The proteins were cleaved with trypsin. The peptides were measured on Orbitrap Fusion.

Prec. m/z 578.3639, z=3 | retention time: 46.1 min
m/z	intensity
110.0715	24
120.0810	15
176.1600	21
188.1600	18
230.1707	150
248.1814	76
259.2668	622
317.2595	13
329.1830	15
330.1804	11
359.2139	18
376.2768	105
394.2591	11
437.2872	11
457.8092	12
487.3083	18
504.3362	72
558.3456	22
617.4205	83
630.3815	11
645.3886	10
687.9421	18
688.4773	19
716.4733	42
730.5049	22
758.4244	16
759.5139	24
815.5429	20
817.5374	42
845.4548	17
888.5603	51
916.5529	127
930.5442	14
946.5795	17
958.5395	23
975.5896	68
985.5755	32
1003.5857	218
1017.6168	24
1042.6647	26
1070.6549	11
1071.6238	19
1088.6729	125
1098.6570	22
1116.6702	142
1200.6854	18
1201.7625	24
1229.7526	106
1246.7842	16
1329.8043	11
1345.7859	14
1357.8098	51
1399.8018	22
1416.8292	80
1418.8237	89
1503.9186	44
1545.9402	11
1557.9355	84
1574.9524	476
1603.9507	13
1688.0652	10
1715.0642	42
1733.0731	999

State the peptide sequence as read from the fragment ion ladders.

The 3+ precursor ion, m/z 578.3639, has neutral mass 1732.070 Da.

The y ions, taken from the C-terminus, build up from water plus a proton (19.018):
y1 376.2768: +357.2590 = K(+229.16)
y2 504.3362: +128.0594 = Q
y3 617.4205: +113.0843 = L/I
y4 730.5049: +113.0844 = L/I
y5 817.5374: +87.0325 = S
y6 946.5795: +129.0421 = E
y7 1017.6168: +71.0373 = A
The last y ion falls 715.46 short of MH+, which corresponds to possibly E + K(+229.16), after taking off the terminal +229.16

b series, read from the N-terminus, starting from a proton (1.007):
b1 359.2139: +358.2066 = E with the terminal +229.16
b2 716.4733: +357.2594 = K(+229.16)
b4 916.5529: +200.0796 = possibly A + E
b5 1003.5857: +87.0328 = S
b6 1116.6702: +113.0845 = L/I
b7 1229.7526: +113.0824 = L/I
b8 1357.8098: +128.0572 = Q
From the last b ion to the whole peptide (MH+, less water): 357.26 = K(+229.16)

matched_peptide = (tmt)-EK(tmt)AESILQK(tmt); calculated_mass = 1732.070 Da. The masses do not tell L from I, so that choice is not read from the ladders.

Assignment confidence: almost certain
Peak assignments:
cleaved tag: 230.1707
b1: 359.2139
y1: 376.2768
b3++: 394.2591
y2-NH3: 487.3083
y2: 504.3362
internal-K(tmt)AE: 558.3456
y3: 617.4205
y8++: 687.9421
a2: 688.4773
b2: 716.4733
y4: 730.5049
a3: 759.5139
y5: 817.5374
a4: 888.5603
b4: 916.5529
y6: 946.5795
a5: 975.5896
b5-H2O: 985.5755
b5: 1003.5857
y7: 1017.6168
a6: 1088.6729
b6-H2O: 1098.6570
b6: 1116.6702
a7: 1201.7625
b7: 1229.7526
b8: 1357.8098
precursor: 1733.0731